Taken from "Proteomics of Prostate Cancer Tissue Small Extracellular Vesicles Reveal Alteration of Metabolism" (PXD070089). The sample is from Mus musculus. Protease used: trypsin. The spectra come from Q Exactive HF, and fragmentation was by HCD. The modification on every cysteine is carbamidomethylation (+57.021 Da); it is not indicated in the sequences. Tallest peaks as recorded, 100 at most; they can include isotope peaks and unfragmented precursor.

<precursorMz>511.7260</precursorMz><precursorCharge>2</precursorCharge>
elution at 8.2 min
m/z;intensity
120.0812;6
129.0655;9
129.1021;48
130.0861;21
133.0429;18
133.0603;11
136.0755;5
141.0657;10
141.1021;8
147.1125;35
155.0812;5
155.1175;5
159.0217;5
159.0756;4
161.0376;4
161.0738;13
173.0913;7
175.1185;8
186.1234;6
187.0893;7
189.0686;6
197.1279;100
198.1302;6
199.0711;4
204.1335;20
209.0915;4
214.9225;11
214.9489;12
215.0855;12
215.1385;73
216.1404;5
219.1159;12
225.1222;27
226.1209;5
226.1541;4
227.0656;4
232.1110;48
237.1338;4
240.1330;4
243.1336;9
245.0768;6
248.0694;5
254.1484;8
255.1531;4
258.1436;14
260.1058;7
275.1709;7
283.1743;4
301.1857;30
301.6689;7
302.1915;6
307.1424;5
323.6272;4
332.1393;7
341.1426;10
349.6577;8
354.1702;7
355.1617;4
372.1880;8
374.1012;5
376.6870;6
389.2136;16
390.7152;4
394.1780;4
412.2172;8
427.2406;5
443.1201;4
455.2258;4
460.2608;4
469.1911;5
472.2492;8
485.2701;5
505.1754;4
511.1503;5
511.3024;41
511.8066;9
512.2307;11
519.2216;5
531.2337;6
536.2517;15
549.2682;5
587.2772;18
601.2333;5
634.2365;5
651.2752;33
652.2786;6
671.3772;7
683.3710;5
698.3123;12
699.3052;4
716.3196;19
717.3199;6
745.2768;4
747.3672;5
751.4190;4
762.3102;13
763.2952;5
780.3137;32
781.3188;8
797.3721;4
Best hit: ELEDM[+15.9949]NQK
Certainty: very high, 99%
Lower-ranked matches: none close
Chemical formula: C40H67N11O18S
Monoisotopic mass: 1021.4386 Da
Precursor mass error: -1.2 ppm
Share of listed intensity explained: 39%
Protein match: Troponin I, fast skeletal muscle (Tnni2, P13412)
Interpreted peaks: a2 at 215.1385, y1-H2O at 129.1021, y1 at 147.1125, y5 at 651.2752, y6 at 780.3137, b2-H2O at 225.1222, y1-NH3 at 130.0861, y6-CH4SO at 716.3196, y5-CH4SO at 587.2772, y3 at 389.2136, y4 at 536.2517, y2-NH3 at 258.1436, y6-H2O at 762.3102, b2 at 243.1336, y6 13C at 781.3188, y3-NH3 at 372.1880, y4-CH4SO at 472.2492, y2 at 275.1709, y6-CH4SO 13C at 717.3199, y5 13C at 652.2786, b4-H2O at 469.1911, b5 at 634.2365, y6-NH3 at 763.2952, y4-NH3 at 519.2216, a2 13C at 216.1404